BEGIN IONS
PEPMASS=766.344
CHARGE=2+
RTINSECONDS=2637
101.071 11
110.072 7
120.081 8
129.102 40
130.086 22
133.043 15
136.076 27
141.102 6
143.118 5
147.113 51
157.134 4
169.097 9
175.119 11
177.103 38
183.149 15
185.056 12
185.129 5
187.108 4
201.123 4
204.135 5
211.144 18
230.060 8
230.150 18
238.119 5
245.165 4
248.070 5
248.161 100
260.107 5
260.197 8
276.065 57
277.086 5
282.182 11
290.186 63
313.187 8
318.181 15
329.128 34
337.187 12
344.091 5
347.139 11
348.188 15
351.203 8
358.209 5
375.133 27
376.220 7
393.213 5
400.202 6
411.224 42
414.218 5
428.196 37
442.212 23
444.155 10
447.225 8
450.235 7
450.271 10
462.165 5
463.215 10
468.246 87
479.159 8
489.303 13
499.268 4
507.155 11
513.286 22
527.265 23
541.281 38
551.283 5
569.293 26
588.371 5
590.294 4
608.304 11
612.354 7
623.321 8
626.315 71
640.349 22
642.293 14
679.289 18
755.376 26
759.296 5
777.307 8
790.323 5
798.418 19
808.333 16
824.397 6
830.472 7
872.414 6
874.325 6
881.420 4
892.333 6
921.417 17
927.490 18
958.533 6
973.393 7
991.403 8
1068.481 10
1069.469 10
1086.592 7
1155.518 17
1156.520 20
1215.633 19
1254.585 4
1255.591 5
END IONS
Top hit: LPAC(+57.02)VVDC(+47.98)GTGYTK (very likely, 90%)
Mods: carbamidomethylation on C4 and trioxidation on C8
Molecular formula: C63H102N16O24S2
Calculated mass: 1530.6694 Da
Intensity explained: 56%
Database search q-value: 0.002
From protein: Actin-related protein 3 (Actr3, Q99JY9)
Species: Mus musculus
Order not shown by the fragments: L1-P2
Interpreted peaks:
  147.113 y1
  248.161 y2
  411.224 y3
  468.246 y4
  569.293 y5
  626.315 y6
  777.307 y7
  892.333 y8
  991.403 y9
  211.144 b2
  282.182 b3
  442.212 b4
  541.281 b5
  640.349 b6
  755.376 b7
  129.102 y1-H2O
  130.086 y1-NH3
  230.150 y2-H2O
  393.213 y3-H2O
  450.235 y4-H2O
  551.283 y5-H2O
  608.304 y6-H2O
  759.296 y7-H2O
  874.325 y8-H2O
  973.393 y9-H2O
  183.149 a2
  414.218 a4
  513.286 a5
  612.354 a6
  141.102 int PA-CO
  169.097 int PA
  260.107 int C(+57.02)V
  329.128 int PAC(+57.02)
  428.196 int PAC(+57.02)V
  527.265 int PAC(+57.02)VV
  642.293 int PAC(+57.02)VVD
  133.043 imm(C(cam))
  136.076 imm(Y)

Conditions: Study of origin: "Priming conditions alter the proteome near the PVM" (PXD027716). The sample is from Mus musculus. Experimental condition: strain: T. gondii ME49 expressing GFP and luciferase; material: bone marrow-derived dendritic cells; treatment: Toxoplasma gondii infection; time: 2 h post-infection. The digestion used trypsin. MS instrument: Q Exactive HF | fragmentation: HCD.